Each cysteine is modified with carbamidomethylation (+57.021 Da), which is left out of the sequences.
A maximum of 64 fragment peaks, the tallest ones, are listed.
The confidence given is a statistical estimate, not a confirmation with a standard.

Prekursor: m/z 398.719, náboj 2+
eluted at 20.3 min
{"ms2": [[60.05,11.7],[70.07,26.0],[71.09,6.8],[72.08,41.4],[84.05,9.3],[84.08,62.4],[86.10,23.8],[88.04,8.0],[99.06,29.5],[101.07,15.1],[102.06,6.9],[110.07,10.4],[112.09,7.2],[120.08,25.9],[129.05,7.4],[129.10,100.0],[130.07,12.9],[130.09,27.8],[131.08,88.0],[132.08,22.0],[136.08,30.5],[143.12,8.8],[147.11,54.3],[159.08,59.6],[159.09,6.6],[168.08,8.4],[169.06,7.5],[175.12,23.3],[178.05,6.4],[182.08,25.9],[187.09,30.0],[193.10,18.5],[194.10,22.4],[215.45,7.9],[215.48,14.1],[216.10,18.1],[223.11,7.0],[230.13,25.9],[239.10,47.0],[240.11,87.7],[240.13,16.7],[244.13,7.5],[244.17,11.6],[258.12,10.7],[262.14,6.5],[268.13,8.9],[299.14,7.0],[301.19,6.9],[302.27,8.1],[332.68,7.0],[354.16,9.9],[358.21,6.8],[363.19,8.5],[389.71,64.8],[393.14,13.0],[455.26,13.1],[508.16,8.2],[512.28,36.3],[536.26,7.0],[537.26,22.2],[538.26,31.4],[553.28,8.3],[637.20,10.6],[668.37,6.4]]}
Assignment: QGVGPGGPK
P(correct): 99%
Modified residues: none
Theoretical neutral mass: 795.4239 Da
Matched intensity: 38%
Cleavages seen: 7 of 8
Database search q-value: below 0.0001
Protein: Uncharacterized protein (Esi_0163_0073, D7FM50)
Location: 158-166
Measured neutral mass: 795.423 Da
Assignments: [(70.07, "imm(P)"), (72.08, "imm(V)"), (84.05, "imm(Q-NH3)"), (84.08, "imm(K-NH3)"), (101.07, "a1"), (129.10, "y1-H2O"), (130.09, "y1-NH3"), (147.11, "y1"), (168.08, "b2-H2O"), (169.06, "b2-NH3"), (244.17, "y2"), (268.13, "b3-NH3"), (301.19, "y3"), (358.21, "y4"), (389.71, "p-H2O²⁺"), (455.26, "y5"), (512.28, "y6"), (536.26, "b7-NH3"), (553.28, "b7"), (668.37, "y8")]

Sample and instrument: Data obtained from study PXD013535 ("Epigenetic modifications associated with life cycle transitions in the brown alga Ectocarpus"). Sample species: Ectocarpus siliculosus. Conditions of this sample: strain: Ec32; material: histones from isolated nuclei; extract: acid-extracted histones, SDS-PAGE gel band, protease digest. The protease used was trypsin. The instrument was Q Exactive HF-X, and the fragmentation method was HCD.